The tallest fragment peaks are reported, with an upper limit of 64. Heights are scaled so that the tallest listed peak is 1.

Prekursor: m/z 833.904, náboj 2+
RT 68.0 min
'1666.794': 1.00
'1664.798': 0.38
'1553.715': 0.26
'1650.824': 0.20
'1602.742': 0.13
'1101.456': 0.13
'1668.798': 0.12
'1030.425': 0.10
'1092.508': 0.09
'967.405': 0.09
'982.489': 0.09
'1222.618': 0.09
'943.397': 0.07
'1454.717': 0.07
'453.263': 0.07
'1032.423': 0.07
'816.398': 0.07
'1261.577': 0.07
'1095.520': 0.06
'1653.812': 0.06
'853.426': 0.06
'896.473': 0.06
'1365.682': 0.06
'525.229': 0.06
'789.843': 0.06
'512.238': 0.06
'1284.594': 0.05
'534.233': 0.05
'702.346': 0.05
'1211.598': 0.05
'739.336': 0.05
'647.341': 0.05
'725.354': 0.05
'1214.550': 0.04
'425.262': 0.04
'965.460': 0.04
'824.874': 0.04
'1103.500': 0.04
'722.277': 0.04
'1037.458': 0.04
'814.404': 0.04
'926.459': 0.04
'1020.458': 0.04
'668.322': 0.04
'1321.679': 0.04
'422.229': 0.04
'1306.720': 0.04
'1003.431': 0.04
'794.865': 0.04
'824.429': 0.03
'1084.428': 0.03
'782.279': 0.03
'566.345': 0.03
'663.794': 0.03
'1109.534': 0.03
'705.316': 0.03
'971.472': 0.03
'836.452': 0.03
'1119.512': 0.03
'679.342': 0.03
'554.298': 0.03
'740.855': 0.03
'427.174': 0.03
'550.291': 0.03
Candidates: {"IPELLASGM[Oxidation]VDNM[Dioxidation]TK": "75%"}
Neutral mass: 1665.793 Da
Fragment annotation: 453.26: b4, 525.23: y4, 566.35: b5, 739.34: y6, 943.40: y8, 1030.43: y9, 1037.46: y10-CH4SO, 1084.43: y10-NH3, 1101.46: y10, 1214.55: y11, 1553.72: y14, 1666.79: parent

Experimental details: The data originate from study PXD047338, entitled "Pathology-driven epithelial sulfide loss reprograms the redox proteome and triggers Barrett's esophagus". Biological source: Homo sapiens. Proteins were cut into peptides with trypsin. Mass spectrometer used: timsTOF Pro 2.